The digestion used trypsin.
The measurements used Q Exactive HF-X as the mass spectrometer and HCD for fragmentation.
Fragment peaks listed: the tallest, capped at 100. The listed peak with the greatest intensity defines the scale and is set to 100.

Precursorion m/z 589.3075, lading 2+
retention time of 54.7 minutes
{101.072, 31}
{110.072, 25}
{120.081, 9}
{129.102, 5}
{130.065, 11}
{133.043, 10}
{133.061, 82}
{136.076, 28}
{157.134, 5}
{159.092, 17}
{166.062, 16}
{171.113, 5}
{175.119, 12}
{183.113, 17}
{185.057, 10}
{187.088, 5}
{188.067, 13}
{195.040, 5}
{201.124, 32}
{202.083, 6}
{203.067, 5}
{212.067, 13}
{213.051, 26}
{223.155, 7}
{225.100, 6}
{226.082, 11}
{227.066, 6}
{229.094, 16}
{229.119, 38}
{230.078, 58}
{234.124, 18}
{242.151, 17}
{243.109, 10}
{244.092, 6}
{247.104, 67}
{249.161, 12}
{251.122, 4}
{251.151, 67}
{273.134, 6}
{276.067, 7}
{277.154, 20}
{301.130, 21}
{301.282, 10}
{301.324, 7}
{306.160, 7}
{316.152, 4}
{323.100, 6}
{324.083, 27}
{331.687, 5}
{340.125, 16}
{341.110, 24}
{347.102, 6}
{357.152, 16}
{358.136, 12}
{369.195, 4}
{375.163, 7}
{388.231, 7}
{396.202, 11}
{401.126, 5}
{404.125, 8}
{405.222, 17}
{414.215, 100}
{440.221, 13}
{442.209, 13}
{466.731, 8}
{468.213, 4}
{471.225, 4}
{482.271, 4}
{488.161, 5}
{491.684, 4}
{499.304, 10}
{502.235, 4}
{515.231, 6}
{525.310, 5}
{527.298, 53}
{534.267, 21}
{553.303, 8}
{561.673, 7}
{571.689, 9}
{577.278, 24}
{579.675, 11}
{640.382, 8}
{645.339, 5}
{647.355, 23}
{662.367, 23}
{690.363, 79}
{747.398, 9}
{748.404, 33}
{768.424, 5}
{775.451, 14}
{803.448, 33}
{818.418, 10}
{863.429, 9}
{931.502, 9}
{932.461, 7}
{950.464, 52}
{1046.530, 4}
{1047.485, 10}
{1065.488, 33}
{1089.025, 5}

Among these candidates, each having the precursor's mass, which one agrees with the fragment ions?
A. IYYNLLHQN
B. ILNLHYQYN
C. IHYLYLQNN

C, peptide IHYLYLQNN. Matched b and y ion counts: 3 for A, 1 for B and 9 for C.

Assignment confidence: confident, 99%
Peak identities:
- y(1), 133.061
- y(2), 247.104
- y(3), 375.163
- b(2), 251.151
- b(3), 414.215
- b(4), 527.298
- b(5), 690.363
- b(6), 803.448
- b(7), 931.502
- y(2)-H2O, 229.094
- y(2)-NH3, 230.078
- y(3)-H2O, 357.152
- y(3)-NH3, 358.136
- y(4)-NH3, 471.225
- y(8)-NH3, 1047.485
- b(3)-H2O, 396.202
- a(2), 223.155
- a(4), 499.304
- a(5), 662.367
- a(6), 775.451
- int(YLY), 440.221
- int(YLYL), 553.303
- int(HYLY), 577.278
- imm. Q, 101.072
- imm. H, 110.072
- imm. Y, 136.076